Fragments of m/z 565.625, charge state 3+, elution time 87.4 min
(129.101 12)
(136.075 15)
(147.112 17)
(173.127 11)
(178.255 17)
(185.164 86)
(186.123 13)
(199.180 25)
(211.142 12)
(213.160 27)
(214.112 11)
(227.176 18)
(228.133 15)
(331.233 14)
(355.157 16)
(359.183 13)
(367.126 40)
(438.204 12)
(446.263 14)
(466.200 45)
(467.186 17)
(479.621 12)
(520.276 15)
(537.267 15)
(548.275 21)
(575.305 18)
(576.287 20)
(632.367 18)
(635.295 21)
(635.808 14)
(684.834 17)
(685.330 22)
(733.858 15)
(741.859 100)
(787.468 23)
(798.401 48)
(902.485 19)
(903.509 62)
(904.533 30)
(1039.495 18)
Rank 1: VLNVDDHN[Deamidated]LVEDLAK
Certainty: 98%
PTMs: deamidation on N8
Chemical formula: C73H119N19O27
Calculated mass: 1693.8523 Da
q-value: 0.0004
Matched peaks: 129.101: y1-H2O; 147.112: y1; 185.164: a2; 213.160: b2; 228.133: internal LN; 331.233: y3; 446.263: y4; 467.186: internal VDDH; 520.276: y9²⁺; 575.305: y5; 635.295: y11²⁺; 684.834: y12²⁺; 685.330: y12²⁺ 13C; 741.859: y13²⁺; 787.468: y7; 798.401: y14²⁺; 902.485: y8

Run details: Proteolysis was carried out with trypsin. Frag. method: HCD.